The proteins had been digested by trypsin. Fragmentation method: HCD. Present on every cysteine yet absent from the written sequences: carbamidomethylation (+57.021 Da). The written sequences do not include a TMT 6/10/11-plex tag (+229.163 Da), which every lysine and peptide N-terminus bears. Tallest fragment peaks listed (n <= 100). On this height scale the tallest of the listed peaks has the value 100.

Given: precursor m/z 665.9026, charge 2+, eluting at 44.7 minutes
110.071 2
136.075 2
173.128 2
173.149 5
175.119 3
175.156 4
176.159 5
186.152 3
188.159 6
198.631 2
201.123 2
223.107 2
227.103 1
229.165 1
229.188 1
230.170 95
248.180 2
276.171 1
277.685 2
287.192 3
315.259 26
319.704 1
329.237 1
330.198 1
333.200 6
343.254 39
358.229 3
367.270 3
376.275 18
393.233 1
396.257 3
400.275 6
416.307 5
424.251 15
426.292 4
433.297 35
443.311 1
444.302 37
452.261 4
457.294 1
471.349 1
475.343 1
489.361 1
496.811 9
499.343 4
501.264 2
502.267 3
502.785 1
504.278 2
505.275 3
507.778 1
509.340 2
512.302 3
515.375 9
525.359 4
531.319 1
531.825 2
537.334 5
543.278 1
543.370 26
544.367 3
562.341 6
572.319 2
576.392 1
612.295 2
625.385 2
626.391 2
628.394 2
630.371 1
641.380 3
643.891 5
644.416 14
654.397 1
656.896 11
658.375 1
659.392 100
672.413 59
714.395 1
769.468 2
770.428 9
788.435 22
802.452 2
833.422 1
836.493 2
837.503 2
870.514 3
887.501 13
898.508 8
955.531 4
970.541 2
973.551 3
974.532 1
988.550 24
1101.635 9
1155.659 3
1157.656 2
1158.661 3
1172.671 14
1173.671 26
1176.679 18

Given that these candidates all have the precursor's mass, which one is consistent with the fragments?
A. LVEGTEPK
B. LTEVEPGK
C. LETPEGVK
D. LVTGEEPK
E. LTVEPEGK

E = LTVEPEGK. Matched b and y ion counts: 5 for A, 11 for B, 5 for C, 6 for D and 15 for E.

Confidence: 99%
Ion assignments: y4 = 659.392, cleaved tag = 230.170, b4 = 672.413, b1 = 343.254, b2 = 444.302, y2 = 433.297, b3 = 543.370, a1 = 315.259, y7 = 988.550, y5 = 788.435, y1 = 376.275, a4 = 644.416, y6 = 887.501, precursor-H2O^2+ = 656.896, a3 = 515.375, y5-H2O = 770.428, b6 = 898.508, y3 = 562.341, a2 = 416.307, b3-H2O = 525.359, b2-H2O = 426.292, b7 = 955.531, y4-H2O = 641.380, a6 = 870.514, internal TV = 201.123, b5 = 769.468, y7-H2O = 970.541, internal TV-CO = 173.128, internal EP = 227.103, y4^2+ = 330.198, b4-H2O = 654.397